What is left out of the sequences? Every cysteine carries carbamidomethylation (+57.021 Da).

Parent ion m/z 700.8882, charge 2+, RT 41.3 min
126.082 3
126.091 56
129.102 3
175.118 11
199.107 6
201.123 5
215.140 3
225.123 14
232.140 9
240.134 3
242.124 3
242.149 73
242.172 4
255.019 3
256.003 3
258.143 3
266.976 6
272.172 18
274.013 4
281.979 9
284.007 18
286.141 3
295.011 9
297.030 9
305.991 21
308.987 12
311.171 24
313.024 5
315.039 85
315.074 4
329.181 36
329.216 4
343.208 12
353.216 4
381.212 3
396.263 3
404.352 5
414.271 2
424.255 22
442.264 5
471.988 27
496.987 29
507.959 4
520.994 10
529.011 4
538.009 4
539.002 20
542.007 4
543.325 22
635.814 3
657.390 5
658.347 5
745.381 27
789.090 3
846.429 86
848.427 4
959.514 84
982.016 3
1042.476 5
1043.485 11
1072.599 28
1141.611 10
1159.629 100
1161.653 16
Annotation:
mz,ion
175.118,y1
272.172,y2
343.208,y3
543.325,y5
658.347,y6
745.381,y7
846.429,y8
959.514,y9
1072.599,y10
1159.629,y11
242.149,b2
329.181,b3
442.264,b4
1141.611,y11-H2O
225.123,b2-NH3
311.171,b3-H2O
424.255,b4-H2O
414.271,a4
201.123,int(SI)
215.140,int(IT)
329.216,int(KSI)
Suggested sequence: [Acetyl]-AKSIITSDSLAPR
Assignment confidence: firm
Modifications: acetylation on the N-terminus; Protein: Acyl-coenzyme A synthetase ACSM5, mitochondrial (ACSM5, Q6NUN0); Location: 163-175; Precursor neutral mass: 1399.762 Da; Order not shown by the fragments: A1-K2, S9-L10

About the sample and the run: The sample was prepared from Homo sapiens. Proteolysis was carried out with trypsin. Note that fragmentation was by HCD.